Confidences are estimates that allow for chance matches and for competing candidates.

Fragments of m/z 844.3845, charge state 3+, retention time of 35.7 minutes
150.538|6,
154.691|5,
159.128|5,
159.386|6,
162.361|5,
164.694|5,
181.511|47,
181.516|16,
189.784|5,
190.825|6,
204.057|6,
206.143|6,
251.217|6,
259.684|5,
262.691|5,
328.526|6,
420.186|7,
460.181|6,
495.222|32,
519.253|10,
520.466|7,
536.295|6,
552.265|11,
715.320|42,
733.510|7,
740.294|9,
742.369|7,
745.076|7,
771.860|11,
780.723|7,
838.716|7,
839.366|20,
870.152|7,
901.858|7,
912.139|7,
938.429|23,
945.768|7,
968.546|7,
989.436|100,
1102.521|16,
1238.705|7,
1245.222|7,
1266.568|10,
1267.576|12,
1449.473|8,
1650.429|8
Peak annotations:
b7++ 420.186
y8++ 495.222
b9++ 519.253
b12++ 715.320
b6 740.294
b13++ 771.860
parent-NH3+++ 838.716
b7 839.366
b8 938.429
y8 989.436
y9 1102.521
b11 1266.568
b11 isotope 1267.576
Putative IDs:
1) HGC[+57.0215]WQAVVVDNYLPC[+57.0215]LADEER [0.90]
Theoretical neutral mass: 2530.1369 Da; Precursor error: -2.1 ppm; Explained intensity: 53%; Bonds covered: 7 of 20; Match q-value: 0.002; Protein match: Calpain catalytic domain-containing protein (CHLRE_10g448850v5, A0A2K3DB06); Protein positions: 178-198; Species: Chlamydomonas reinhardtii; Order not fixed by the main ion series: H1-A6, D10-N11, P14-R21

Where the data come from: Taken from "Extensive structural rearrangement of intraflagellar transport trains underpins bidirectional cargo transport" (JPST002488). Species sampled: Chlamydomonas reinhardtii. The sample: strain: CC-4422 (dhc1b-3, mt+); genotype: dhc1b-3 temperature-sensitive dynein-2 heavy chain mutant; material: cilia; treatment: 34 °C for 10 hours, in situ DSSO cross-linking; medium: Tris-acetate-phosphate (TAP); extract: DSSO cross-linked peptides, size exclusion chromatography fraction; fraction: SEC A2. Digest: trypsin. Mass spectrometer: Orbitrap Eclipse.